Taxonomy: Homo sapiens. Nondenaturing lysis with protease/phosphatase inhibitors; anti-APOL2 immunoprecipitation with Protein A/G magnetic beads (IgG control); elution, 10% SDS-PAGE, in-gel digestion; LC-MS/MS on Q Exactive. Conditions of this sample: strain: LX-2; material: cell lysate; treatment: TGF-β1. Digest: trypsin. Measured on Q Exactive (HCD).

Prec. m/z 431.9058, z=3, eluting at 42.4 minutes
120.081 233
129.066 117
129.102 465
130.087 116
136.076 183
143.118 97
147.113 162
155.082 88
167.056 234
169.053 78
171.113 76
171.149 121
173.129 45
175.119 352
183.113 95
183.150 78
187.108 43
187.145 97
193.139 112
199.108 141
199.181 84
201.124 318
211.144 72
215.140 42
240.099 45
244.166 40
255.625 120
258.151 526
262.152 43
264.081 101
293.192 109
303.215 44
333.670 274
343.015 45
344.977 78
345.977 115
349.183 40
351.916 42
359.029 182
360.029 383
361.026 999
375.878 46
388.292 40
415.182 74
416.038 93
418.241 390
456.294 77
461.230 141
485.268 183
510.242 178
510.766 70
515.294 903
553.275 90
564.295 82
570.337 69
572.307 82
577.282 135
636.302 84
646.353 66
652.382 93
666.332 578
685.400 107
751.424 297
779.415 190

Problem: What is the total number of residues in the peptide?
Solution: Number of residues: 12.

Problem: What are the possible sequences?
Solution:
1. TRHDVGLPGVSR, 99%

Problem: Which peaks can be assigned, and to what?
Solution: 515.294 [y5] | 666.332 [b6] | 258.151 [y5++] | 418.241 [y4] | 175.119 [y1] | 751.424 [a7] | 333.670 [b6++] | 779.415 [b7] | 510.242 [b4] | 255.625 [b4++] | 685.400 [y7] | 262.152 [y2]

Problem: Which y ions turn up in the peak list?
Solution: y1, y2, y4, y5 and y7.

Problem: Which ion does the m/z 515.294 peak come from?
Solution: It is y5 at m/z 515.294: the last 5 residues (PGVSR), charge 1+.

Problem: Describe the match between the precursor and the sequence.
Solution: The m/z calculates to 431.9056, so the error is +0.5 ppm.

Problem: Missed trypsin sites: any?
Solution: Yes, 1; the enzyme did not cut after R2.